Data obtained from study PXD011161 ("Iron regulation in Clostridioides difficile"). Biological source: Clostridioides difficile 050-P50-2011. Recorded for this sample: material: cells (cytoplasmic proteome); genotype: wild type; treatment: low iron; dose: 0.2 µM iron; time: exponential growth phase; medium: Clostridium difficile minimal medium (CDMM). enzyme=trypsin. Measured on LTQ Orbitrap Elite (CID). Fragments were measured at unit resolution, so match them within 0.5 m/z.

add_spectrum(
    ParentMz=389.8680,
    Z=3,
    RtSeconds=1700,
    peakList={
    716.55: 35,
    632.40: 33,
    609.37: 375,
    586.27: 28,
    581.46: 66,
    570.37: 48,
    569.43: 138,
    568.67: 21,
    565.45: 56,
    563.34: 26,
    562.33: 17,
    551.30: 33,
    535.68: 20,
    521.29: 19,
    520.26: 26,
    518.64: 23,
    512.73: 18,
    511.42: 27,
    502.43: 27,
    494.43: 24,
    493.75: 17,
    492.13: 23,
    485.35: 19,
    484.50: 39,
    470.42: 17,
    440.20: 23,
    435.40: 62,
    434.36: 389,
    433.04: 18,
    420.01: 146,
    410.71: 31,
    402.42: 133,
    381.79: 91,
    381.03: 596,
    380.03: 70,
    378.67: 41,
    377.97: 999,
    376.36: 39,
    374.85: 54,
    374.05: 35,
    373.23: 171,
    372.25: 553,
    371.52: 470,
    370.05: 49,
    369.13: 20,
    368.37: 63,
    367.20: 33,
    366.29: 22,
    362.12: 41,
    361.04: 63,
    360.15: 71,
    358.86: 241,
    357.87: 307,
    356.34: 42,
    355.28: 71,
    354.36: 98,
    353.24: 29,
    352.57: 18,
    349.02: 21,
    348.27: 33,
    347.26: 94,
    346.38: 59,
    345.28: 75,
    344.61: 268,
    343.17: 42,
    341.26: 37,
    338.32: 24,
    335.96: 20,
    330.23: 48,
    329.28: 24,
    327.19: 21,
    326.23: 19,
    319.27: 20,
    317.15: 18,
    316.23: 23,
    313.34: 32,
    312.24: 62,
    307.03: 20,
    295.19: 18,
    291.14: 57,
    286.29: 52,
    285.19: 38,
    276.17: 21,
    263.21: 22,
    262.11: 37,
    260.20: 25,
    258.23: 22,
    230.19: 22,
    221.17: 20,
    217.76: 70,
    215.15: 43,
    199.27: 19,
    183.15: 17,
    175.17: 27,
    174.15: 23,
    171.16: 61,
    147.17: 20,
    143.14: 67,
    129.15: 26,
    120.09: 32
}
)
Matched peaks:
m/z 120.09: immonium F
m/z 147.17: y1
m/z 260.20: y2
m/z 347.26: y3
m/z 402.42: b7-H2O++
m/z 420.01: y7++
m/z 434.36: y4
m/z 435.40: y4 13C
m/z 569.43: b5-H2O
m/z 570.37: b5-H2O 13C
m/z 581.46: y5
Assignment: EAEKEFSSIK (very high, 99%)
Modified residues: none; Elemental formula: C51H82N12O19; Mass error: +0.2 ppm; Cleavages seen: 6 of 9; Neutral mass: 1166.582 Da; Order not shown by the fragments: E1-E3, K4-E5